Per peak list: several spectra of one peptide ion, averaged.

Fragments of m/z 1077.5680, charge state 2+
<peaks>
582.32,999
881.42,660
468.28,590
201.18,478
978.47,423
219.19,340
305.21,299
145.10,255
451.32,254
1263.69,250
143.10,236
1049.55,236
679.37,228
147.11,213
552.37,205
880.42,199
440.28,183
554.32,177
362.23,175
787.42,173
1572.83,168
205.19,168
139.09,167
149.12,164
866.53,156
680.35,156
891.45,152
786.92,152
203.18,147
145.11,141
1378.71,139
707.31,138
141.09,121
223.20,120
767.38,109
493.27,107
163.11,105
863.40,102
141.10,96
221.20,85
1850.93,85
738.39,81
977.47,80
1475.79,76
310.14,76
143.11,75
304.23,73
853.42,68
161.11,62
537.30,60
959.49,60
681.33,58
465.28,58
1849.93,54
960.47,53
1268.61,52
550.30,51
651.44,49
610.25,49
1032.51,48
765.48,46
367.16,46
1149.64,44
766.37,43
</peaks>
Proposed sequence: [iTRAQ8plex]-YNPPN[Deamidated]GGPADTNVTK[iTRAQ8plex], probability 99%
PTMs: an iTRAQ 8-plex tag on the N-terminus, deamidation on N5 and an iTRAQ 8-plex tag on K15
Chemical formula: C80[13C]14H148N24[15N]2O31
Explained intensity: 42%
Bond coverage: 11 of 14
From protein: Phosphoglucomutase (pgm, P36938)
Location: 157-171
Labelled peaks: 582.32: b2 | 468.28: b1 | 305.21: tag ion | 451.32: y1 | 1263.69: y10 | 679.37: b3 | 552.37: y2 | 440.28: a1 | 554.32: a2 | 787.42: y13^2 M+1 | 1572.83: y13 | 866.53: y5 | 891.45: b5 | 786.92: y13^2 | 1378.71: y11 | 738.39: y12^2 | 310.14: int(PPN[Deamidated]) | 651.44: y3 | 765.48: y4 | 367.16: int(PPN[Deamidated]G) | 1149.64: y8

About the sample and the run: Origin (species): Escherichia coli. Fragmentation: HCD.